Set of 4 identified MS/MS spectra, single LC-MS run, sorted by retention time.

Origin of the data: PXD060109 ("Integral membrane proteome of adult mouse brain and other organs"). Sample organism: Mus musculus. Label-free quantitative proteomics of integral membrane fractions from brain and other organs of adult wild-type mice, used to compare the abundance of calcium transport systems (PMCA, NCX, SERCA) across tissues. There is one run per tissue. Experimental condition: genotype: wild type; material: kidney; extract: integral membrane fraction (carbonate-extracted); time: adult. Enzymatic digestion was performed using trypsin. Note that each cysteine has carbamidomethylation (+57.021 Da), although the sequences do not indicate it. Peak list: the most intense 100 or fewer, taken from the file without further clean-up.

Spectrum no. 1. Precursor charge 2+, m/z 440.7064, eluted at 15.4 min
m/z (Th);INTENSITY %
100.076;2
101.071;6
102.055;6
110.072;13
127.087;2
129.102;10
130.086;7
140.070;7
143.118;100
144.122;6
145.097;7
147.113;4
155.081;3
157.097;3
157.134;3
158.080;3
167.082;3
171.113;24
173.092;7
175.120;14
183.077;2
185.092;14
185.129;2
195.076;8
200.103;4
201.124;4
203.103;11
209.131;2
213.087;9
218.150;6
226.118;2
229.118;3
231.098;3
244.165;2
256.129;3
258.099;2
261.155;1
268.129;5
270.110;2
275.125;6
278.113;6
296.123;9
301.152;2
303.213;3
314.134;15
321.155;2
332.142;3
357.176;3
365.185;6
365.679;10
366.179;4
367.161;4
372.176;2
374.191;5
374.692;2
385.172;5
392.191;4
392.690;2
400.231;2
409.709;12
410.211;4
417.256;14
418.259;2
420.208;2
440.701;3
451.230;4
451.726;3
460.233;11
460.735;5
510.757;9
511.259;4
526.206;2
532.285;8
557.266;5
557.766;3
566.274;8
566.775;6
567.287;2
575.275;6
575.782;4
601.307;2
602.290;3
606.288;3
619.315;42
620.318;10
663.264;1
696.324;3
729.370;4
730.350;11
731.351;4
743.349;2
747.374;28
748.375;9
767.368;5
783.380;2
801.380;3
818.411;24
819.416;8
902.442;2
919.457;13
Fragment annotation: 147.113 (y1 +K), 218.150 (y2 +A), 420.208 (y4 +SD), 606.288 (y5 +W), 743.349 (y6 +H), 372.176 (y6++), 275.125 (b2 +HH), 663.264 (b5 +WSD), 129.102 (y1-H2O), 130.086 (y1-NH3), 201.124 (y2-NH3), 110.072 (imm H)
Peptide candidates:
1. HHWSDAK: 0.90
Explained intensity: 9%

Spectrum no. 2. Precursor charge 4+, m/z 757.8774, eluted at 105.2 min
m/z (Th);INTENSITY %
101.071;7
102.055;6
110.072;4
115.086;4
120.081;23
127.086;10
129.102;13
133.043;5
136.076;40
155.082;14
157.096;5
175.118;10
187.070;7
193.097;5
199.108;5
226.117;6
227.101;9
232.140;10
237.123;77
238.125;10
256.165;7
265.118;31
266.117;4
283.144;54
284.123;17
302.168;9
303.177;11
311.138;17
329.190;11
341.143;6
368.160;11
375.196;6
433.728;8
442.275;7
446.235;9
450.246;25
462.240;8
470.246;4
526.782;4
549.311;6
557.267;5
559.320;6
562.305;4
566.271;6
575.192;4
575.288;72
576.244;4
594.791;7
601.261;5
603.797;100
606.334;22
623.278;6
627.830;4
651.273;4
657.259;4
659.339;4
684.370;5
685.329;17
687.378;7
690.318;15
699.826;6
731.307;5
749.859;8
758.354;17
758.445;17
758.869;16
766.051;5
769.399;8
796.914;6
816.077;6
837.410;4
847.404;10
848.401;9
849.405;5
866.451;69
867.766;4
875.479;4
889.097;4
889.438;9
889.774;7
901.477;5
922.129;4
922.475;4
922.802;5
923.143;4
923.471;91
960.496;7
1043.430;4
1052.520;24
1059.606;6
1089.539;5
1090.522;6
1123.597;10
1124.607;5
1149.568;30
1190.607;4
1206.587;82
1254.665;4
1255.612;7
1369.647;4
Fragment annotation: 175.118 (y1 +R), 329.190 (y3 +GP), 442.275 (y4 +L), 470.246 (y8++), 526.782 (y9++ +I), 1123.597 (y10 +A), 562.305 (y10++), 1254.665 (y11 +M), 627.830 (y11++), 684.370 (y12++ +L), 796.914 (y14++ +PQ), 889.097 (y25+++), 922.129 (y26+++ +V), 265.118 (b2 +TY), 875.479 (y8-CH4SO), 1059.606 (y10-CH4SO), 889.438 (y16-NH3++), 237.123 (a2), 101.071 (imm Q), 102.055 (imm E), 110.072 (imm H), 136.076 (imm Y), 238.125 (a2 13C), 1124.607 (y10 13C)
Peptide candidates:
1. TYVGVVDGEKEGDSPQLMAIM(+15.99)NHVLGPR: 0.90
Explained intensity: 20%
Probably co-isolated: FYGPEGPYGVFAGR, 2+, precursor 758.87. Ions: 232.140 (y2), 303.177 (y3), 311.138 (b2), 368.160 (b3), 450.246 (y4), 549.311 (y5), 606.334 (y6), 651.273 (b6), 769.399 (y7), 866.451 (y8), 923.471 (y9), 1149.568 (y11), 1206.587 (y12), 1369.647 (y13)

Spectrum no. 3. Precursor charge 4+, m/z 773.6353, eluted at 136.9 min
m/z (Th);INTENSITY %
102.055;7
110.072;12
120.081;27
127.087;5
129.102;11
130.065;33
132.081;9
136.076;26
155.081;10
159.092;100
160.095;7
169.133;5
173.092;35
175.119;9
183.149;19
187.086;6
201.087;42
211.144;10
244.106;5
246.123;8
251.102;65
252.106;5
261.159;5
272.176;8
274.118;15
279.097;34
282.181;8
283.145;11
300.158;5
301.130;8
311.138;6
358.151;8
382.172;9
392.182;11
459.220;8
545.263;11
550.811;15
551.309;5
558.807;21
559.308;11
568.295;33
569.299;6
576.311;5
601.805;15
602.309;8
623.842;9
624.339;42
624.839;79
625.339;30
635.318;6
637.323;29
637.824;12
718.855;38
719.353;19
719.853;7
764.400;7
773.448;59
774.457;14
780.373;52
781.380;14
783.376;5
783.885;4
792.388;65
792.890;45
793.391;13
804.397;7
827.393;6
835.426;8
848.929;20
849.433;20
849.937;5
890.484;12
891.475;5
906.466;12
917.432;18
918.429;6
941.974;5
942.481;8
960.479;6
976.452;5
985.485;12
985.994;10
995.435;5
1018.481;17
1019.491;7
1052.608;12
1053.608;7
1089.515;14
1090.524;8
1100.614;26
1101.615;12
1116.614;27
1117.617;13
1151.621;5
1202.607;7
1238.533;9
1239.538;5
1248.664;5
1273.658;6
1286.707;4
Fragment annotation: 764.400 (y6), 835.426 (y7 +A), 906.466 (y8 +A), 1116.614 (y10 +PI), 558.807 (y10++), 1286.707 (y12 +GL), 279.097 (b2 +DY), 392.182 (b3 +L), 995.435 (b8), 1238.533 (b10 +WG), 129.102 (y1-H2O), 1052.608 (y10-CH4SO), 251.102 (a2), 282.181 (int. PIA), 358.151 (int. NWG), 110.072 (imm H), 120.081 (imm F), 136.076 (imm Y), 159.092 (imm W), 160.095 (imm W 13C), 252.106 (a2 13C), 559.308 (y10++ 13C), 1053.608 (y10-CH4SO 13C), 1117.617 (y10 13C), 1239.538 (b10 13C)
Peptide candidates:
1. DYLMSTHFWGPVANWGLPIAAINDM(+15.99)KK: 0.90
Explained intensity: 28%
Probably co-isolated: AEVDTFMFEGHDTTASGVSWIFYALATHPDHQQR, 5+, precursor 773.76. Ions: 175.119 (y1), 201.087 (b2), 300.158 (b3), 568.295 (y4), 780.373 (y6), 917.432 (y7), 1018.481 (y8), 1089.515 (y9), 1202.607 (y10)

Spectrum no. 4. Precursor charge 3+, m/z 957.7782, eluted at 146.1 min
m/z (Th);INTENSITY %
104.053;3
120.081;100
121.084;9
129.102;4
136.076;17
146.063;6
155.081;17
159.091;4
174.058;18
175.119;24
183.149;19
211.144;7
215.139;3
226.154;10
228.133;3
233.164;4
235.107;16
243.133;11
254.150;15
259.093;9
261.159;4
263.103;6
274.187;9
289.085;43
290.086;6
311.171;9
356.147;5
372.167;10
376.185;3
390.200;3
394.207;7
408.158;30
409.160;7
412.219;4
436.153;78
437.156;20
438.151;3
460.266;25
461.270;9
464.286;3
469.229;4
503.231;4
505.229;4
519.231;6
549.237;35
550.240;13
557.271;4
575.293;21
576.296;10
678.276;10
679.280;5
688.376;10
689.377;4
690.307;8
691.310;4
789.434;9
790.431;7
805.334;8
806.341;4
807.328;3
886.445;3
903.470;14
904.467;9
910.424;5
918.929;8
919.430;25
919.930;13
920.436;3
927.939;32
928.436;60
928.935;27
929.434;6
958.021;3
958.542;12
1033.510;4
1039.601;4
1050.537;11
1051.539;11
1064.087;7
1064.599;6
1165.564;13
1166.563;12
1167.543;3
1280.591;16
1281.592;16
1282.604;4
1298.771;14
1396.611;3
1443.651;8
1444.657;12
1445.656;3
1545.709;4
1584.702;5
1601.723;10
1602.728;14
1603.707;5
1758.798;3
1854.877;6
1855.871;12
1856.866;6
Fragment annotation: 175.119 (y1 +R), 274.187 (y2 +V), 460.266 (y3 +W), 575.293 (y4 +D), 688.376 (y5 +I), 903.470 (y7 +NT), 1050.537 (y8 +F), 1165.564 (y9 +D), 1280.591 (y10 +D), 1443.651 (y11 +Y), 1601.723 (y13 +GT), 1854.877 (y16 +PGV), 927.939 (y16++), 174.058 (b1 +(+42.01)-M), 289.085 (b2 +D), 436.153 (b3 +F), 549.237 (b4 +L), 678.276 (b5 +E), 807.328 (b6 +E), 886.445 (y7-NH3), 1033.510 (y8-NH3), 1584.702 (y13-NH3), 918.929 (y16-H2O++), 919.430 (y16-NH3++), 146.063 (a1), 408.158 (a3), 155.081 (int. PG), 183.149 (int. PI-CO), 211.144 (int. PI), 215.139 (int. TI), 233.164 (int. FL-CO), 235.107 (int. DF-CO), 243.133 (int. LE), 254.150 (int. PGV), 259.093 (int. EE), 261.159 (int. FL), 263.103 (int. DF), 311.171 (int. PGVG), 356.147 (int. EEP), 376.185 (int. DFL), 390.200 (int. FLE), 412.219 (int. PGVGT), 464.286 (int. PIPGV), 469.229 (int. LEEP), 505.229 (int. DFLE), 104.053 (imm M), 120.081 (imm F), 136.076 (imm Y), 159.091 (imm W), 121.084 (imm F 13C), 290.086 (b2 13C), 409.160 (a3 13C), 437.156 (b3 13C), 461.270 (y3 13C), 550.240 (b4 13C), 576.296 (y4 13C), 679.280 (b5 13C), 689.377 (y5 13C), 904.467 (y7 13C), 919.930 (y16-NH3++ 13C), 920.436 (y16-NH3++ 13C2), 928.436 (y16++ 13C), 928.935 (y16++ 13C2), 929.434 (y16++ 13C3), 1051.539 (y8 13C), 1166.563 (y9 13C), 1281.592 (y10 13C), 1282.604 (y10 13C2), 1444.657 (y11 13C), 1445.656 (y11 13C2), 1602.728 (y13 13C), 1855.871 (y16 13C), 1856.866 (y16 13C2)
Peptide candidates:
1. (+42.01)-MDFLEEPIPGVGTYDDFNTIDWVR: 0.99
Explained intensity: 87%